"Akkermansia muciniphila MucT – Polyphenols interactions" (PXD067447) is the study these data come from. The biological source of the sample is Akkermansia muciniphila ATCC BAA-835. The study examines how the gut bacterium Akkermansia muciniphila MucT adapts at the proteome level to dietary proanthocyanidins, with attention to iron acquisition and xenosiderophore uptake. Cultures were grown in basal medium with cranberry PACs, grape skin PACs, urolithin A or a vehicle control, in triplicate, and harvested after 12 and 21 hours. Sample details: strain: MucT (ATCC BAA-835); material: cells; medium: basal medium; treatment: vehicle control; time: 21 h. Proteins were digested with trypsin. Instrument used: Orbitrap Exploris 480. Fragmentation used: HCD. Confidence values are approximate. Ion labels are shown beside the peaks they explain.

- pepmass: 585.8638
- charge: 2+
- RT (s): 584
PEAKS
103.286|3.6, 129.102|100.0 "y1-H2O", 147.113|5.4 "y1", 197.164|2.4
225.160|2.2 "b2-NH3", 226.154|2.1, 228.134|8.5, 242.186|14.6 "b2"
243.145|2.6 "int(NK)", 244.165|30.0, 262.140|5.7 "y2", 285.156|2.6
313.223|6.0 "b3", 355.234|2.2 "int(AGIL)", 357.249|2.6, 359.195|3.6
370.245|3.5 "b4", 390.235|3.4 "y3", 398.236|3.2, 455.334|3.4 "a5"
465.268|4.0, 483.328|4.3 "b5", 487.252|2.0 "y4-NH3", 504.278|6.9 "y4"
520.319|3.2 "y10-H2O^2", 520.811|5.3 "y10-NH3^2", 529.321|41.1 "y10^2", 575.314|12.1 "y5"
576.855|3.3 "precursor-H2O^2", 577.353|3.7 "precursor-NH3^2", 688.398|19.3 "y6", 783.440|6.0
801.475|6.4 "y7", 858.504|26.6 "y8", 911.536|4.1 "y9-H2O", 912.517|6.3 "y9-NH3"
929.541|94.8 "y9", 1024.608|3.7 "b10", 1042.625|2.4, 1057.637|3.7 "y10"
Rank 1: IKAGILANKDK 99%
Molecular formula: C52H95N15O15 | Precursor error: -0.1 ppm | Explained intensity: 85% | Bond coverage: 10 of 10 | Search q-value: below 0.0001 | Protein: Thioredoxin domain (Amuc_0147, B2ULU7) | Position in protein: 297-307 | Species: Akkermansia muciniphila | Order taken from the database: none